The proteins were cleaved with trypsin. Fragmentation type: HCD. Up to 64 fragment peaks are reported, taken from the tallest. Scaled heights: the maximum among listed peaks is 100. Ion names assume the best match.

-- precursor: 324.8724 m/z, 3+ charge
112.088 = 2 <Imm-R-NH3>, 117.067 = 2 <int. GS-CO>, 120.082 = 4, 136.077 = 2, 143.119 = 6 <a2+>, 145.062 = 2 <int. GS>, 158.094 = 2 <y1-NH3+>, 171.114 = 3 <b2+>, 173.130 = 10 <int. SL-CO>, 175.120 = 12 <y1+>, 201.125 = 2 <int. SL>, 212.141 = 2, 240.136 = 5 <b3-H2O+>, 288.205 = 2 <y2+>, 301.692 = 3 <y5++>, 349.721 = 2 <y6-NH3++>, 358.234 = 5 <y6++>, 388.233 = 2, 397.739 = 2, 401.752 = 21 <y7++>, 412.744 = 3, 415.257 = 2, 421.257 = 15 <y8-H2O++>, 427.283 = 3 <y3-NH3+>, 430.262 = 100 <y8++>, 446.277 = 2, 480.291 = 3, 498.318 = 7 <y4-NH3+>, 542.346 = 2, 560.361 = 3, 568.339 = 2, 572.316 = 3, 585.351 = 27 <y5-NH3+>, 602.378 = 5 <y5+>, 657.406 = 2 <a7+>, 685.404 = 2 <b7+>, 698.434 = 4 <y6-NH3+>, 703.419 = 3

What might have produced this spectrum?
LGSLSARIR
Assignment confidence: very strong
Next best: none found

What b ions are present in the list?
b2 and b7.

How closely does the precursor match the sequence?
Expected m/z 324.8698; deviation +8.0 ppm.